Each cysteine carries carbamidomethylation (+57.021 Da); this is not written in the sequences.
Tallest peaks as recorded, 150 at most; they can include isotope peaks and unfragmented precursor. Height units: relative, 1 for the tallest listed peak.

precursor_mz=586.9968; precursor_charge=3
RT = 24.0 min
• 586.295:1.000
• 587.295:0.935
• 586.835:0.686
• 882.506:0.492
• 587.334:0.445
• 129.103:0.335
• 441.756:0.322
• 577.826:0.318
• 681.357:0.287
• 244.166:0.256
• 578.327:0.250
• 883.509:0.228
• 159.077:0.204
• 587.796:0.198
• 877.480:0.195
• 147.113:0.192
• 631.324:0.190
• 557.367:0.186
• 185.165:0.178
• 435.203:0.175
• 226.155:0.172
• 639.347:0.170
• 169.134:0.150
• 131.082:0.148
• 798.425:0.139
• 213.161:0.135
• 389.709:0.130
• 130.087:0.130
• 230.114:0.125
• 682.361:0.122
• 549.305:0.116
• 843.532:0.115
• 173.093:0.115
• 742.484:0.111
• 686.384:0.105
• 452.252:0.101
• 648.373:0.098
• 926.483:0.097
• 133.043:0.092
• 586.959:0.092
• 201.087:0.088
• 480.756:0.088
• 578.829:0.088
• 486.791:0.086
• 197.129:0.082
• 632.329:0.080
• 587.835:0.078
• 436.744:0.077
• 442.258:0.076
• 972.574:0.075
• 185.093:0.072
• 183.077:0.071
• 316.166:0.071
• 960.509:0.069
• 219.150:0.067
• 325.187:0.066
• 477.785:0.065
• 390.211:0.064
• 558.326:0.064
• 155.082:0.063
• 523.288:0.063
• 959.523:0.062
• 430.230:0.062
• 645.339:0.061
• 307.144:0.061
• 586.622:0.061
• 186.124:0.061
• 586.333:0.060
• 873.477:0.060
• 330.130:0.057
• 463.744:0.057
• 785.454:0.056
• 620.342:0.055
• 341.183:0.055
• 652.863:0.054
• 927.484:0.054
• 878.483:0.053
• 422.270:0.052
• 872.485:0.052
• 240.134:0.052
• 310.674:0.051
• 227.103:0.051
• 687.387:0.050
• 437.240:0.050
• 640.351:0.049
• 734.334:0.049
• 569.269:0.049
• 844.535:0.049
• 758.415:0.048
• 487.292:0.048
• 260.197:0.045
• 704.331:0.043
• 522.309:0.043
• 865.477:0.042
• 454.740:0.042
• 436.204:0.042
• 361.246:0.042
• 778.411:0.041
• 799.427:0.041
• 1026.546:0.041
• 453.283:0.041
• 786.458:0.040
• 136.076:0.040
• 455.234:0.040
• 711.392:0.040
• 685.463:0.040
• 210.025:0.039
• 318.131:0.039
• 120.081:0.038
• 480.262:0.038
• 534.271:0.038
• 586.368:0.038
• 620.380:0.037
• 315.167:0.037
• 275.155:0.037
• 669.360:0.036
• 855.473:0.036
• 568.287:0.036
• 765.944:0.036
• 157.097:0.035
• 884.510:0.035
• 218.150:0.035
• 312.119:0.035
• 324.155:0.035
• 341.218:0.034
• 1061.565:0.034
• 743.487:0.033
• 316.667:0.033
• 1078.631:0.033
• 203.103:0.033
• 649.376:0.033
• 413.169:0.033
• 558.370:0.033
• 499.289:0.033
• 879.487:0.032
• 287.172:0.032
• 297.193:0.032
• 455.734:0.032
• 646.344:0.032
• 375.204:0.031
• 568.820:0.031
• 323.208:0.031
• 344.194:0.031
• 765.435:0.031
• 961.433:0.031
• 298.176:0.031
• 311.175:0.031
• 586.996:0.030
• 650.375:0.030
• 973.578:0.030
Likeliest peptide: SAAPKPEPVPVQKGEPK
How sure: confident
Molecular formula: C79H131N21O24
Error: +0.6 ppm
Explained intensity: 36%
Protein match: PDZ and LIM domain protein 5 (PDLIM5, Q96HC4)
Position in protein: 85-101
Taxon: Homo sapiens
Precursor neutral mass: 1757.969 Da
Order not shown by the fragments: S1-A2, P4-K5, P6-E7, G14-E15
Identified fragments: 147.11 y1, 244.17 y2, 430.23 y4, 558.33 y5, 686.38 y6, 785.45 y7, 882.51 y8, 441.76 y8++, 1078.63 y10, 652.86 y12++, 765.44 y14++, 159.08 b2, 230.11 b3, 681.36 b7, 341.18 b7++, 778.41 b8, 389.71 b8++, 877.48 b9, 758.42 b15++, 129.10 y1-H2O, 130.09 y1-NH3, 226.16 y2-H2O, 669.36 y6-NH3, 865.48 y8-NH3, 798.43 b16-NH3++, 131.08 a2, 587.00 precursor+++, 240.13 internal-AAP, 297.19 internal-APK, 315.17 internal-KGE, 323.21 internal-PKP, 324.16 internal-PEP, 325.19 internal-PVQ, 452.25 internal-PKPE, 453.28 internal-PVQK, 549.31 internal-PKPEP, 639.35 internal-PVQKGE, 648.37 internal-PKPEPV, 390.21 b8++ M+1, 442.26 y8++ M+1, 640.35 internal-PVQKGE M+1, 649.38 internal-PKPEPV M+1, 682.36 b7 M+1, 687.39 y6 M+1, 786.46 y7 M+1, 878.48 b9 M+1, 879.49 b9 M+2, 883.51 y8 M+1, 884.51 y8 M+2

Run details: The sample was prepared from Homo sapiens. Recorded for this sample: clinical group: histologically normal; time: fetal; material: liver; extract: basic reversed-phase peptide fractionation; method: basic reversed-phase fractionation, LTQ Orbitrap Elite; fraction: 11. Fragmentation type: HCD.